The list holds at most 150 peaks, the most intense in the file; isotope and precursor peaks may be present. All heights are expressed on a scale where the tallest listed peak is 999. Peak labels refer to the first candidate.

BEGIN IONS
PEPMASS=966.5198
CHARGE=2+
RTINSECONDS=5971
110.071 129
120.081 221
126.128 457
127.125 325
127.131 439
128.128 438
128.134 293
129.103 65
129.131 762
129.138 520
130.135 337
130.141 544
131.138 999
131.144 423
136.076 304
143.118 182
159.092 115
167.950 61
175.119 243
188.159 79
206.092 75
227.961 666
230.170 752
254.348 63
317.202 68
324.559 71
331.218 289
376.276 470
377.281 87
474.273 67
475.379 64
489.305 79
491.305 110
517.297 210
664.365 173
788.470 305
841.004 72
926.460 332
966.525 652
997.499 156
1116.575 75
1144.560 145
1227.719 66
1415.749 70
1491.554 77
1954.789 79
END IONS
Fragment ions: 376.276 -> y1, 491.305 -> y2, 788.470 -> y5, 1415.749 -> y10, 331.218 -> b1, 517.297 -> b2, 664.365 -> b3, 926.460 -> b5, 997.499 -> b6, 1144.560 -> b7, 474.273 -> y2-17, 489.305 -> a2, 1116.575 -> a7, 966.525 -> p^2+, 120.081 -> F immonium, 159.092 -> W immonium, 230.170 -> whole tag, 126.128 -> tag reporter, 127.125 -> tag reporter, 127.131 -> tag reporter, 128.128 -> tag reporter, 128.134 -> tag reporter, 129.131 -> tag reporter, 129.138 -> tag reporter, 130.135 -> tag reporter, 130.141 -> tag reporter, 131.138 -> tag reporter, 131.144 -> tag reporter, 377.281 -> y1 isotope
Peptide: (+229.16)-TWFFDAFPSIDK(+229.16) (very strong, 99%)
Elemental formula: C89[13C]8H136N16[15N]2O23; Error: +0.8 ppm; Intensity explained: 81%; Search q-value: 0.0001; Source protein: palmitoyl-protein hydrolase (CG11935, A0A4D6K2Q0); Protein positions: 207-218; Species: Drosophila melanogaster

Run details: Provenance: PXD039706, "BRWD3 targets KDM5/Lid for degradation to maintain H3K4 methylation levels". Sample source (organism): Drosophila melanogaster. Sample details: material: embryos; time: 18-24 h after egg laying; extract: anti-HA immunoprecipitation; mixed conditions: BRWD3-HA IP and Oregon-R control IP, 3 replicates each. The proteins had been digested by trypsin. Instrument: Orbitrap Fusion; fragmentation: HCD.